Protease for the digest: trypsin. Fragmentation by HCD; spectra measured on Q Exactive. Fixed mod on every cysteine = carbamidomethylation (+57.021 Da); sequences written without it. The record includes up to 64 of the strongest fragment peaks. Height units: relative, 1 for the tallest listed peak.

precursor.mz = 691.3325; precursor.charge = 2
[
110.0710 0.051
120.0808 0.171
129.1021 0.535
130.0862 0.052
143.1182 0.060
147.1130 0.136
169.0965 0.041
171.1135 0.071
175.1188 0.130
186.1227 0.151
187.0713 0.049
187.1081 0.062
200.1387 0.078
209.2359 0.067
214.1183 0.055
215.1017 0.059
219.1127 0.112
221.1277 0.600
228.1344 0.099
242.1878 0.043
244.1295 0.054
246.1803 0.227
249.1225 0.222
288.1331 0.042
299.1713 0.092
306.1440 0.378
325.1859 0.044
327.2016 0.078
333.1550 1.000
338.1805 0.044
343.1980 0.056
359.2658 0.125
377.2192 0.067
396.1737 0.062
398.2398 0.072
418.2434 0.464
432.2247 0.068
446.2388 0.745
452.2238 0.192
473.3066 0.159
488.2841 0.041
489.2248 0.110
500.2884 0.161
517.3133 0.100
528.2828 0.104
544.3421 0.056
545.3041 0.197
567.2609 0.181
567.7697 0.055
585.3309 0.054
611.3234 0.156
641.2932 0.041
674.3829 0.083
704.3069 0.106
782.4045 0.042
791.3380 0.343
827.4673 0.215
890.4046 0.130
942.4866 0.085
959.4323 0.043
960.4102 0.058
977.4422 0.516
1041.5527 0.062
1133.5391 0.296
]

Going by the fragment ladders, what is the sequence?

The precursor's neutral mass is 1380.650 Da, given m/z 691.3325 and charge 2+.

y fragments, read from the C-terminus, starting with one water and one proton (19.018):
y1 175.1188: +156.1010 = R
y2 338.1805: +163.0617 = Y
y3 452.2238: +114.0433 = N
y5 704.3069: +252.0831 = perhaps D + H (order unknown)
y6 791.3380: +87.0311 = S
y7 890.4046: +99.0666 = V
y8 977.4422: +87.0376 = S
y(n) 1133.5391: +156.0969 = perhaps R, or G + V (order unknown)
Difference between MH+ and the last y ion: 248.12 = perhaps F + T (order unknown)

From a start of one proton (1.007), the b ions read from the N-terminal end:
b2 249.1225: +248.1152 = perhaps F + T (order unknown)
b3 306.1440: +57.0215 = G

From b 306.1440, y 977.4422 and the neutral mass: 99.08 = V

From these steps alone: (248.1152 Da)GVSVS(252.0831 Da)NYR.

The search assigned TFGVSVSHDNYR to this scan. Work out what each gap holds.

TF accounts for the 248.1152 gap (calc. 248.116).
HD accounts for the 252.0831 gap (calc. 252.086).
The peptide's calculated mass is 1380.642 Da.

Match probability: 99%
Fragment assignments:
  221.1277 a2
  977.4422 y8
  306.1440 b3
  791.3380 y6
  1133.5391 y10
  249.1225 b2
  452.2238 y3
  120.0808 immonium F
  890.4046 y7
  175.1188 y1
  489.2248 y8^2
  704.3069 y5
  396.1737 y6^2
  960.4102 y8-NH3
  343.1980 internal-GVSV
  244.1295 internal-GVS
  110.0710 immonium H
  338.1805 y2
  959.4323 y8-H2O
  288.1331 b3-H2O